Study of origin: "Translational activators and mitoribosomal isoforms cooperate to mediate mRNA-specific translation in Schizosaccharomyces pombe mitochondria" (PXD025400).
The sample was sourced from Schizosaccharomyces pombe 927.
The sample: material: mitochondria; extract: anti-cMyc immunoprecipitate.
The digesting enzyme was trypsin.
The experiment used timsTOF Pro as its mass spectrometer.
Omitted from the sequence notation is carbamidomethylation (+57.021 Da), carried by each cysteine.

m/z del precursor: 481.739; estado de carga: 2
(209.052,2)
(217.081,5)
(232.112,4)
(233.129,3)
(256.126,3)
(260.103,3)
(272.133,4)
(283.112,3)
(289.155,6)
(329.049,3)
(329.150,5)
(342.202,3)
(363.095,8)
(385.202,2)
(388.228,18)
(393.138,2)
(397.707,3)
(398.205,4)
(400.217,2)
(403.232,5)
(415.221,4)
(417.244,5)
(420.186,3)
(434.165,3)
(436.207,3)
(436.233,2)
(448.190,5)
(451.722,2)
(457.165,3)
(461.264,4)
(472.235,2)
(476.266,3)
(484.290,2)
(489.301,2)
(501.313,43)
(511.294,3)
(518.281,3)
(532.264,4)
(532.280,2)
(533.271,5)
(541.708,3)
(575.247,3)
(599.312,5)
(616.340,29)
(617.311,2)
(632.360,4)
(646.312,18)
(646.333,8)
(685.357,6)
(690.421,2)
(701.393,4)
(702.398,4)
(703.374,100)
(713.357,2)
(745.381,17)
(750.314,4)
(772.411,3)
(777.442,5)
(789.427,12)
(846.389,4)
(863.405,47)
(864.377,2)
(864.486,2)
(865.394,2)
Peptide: VCSDLVNR [99%]
Molecular formula: C38H67N13O14S; Theoretical neutral mass: 961.4651 Da; Bond coverage: 5 of 7; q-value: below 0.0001; From protein: Small ribosomal subunit protein uS10 (rps20, O74893); Residues: 35-42; Taxon: Schizosaccharomyces pombe; Precursor neutral mass: 961.463 Da; Order not fixed by the main ion series: V6-R8
Peak identities:
* 703.374 = y6
* 863.405 = y7
* 501.313 = y4
* 616.340 = y5
* 388.228 = y3
* 363.095 = int CSD
* 685.357 = y6-H2O
* 599.312 = y5-NH3
* 232.112 = a2
* 415.221 = int SDLV
* 846.389 = y7-NH3
* 272.133 = y2-NH3
* 575.247 = b5
* 260.103 = b2
* 484.290 = y4-NH3